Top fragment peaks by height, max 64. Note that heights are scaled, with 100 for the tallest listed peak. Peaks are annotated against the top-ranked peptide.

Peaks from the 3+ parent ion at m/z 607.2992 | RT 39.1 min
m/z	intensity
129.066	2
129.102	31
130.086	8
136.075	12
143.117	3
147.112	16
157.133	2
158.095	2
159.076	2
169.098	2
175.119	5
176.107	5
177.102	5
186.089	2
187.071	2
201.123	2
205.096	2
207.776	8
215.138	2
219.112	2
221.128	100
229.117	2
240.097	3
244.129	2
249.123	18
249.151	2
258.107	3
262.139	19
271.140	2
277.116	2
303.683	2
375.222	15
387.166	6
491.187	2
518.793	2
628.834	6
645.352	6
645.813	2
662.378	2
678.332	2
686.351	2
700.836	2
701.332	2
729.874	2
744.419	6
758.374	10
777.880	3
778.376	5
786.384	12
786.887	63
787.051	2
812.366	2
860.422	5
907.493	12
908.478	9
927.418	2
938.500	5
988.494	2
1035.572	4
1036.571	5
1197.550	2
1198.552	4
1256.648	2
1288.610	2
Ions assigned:
  129.102 y1-H2O+
  130.086 y1-NH3+
  136.075 Y immonium
  147.112 y1+
  177.102 int(FG-CO)
  201.123 int(LD-CO)
  205.096 int(FG)
  221.128 a2+
  229.117 int(LD)
  244.129 y2-H2O+
  249.123 b2+
  262.139 y2+
  271.140 int(VNG)
  375.222 y3+
  645.352 y6+
  744.419 y7+
  777.880 y15-NH3++
  778.376 y15-NH3++ 13C
  786.384 y15++
  907.493 y8+
  1035.572 y9+
  1036.571 y9+ 13C
Candidate: TFGGSDGYKYVNGVLDK (confident, 99%)
Mass error: -1.7 ppm | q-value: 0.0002 | Observed mass: 1818.876 Da

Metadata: Derived from Burkholderia sp. H5.7(2011). Sample conditions: strain: SRS-46; genome: SAMN08567954; material: cells; treatment: uranyl nitrate; dose: 1000 µM uranium; time: 1 day; medium: 4 M medium with 0.04% yeast extract. Proteins were proteolysed with trypsin. Tandem mass spectra were obtained on Q Exactive.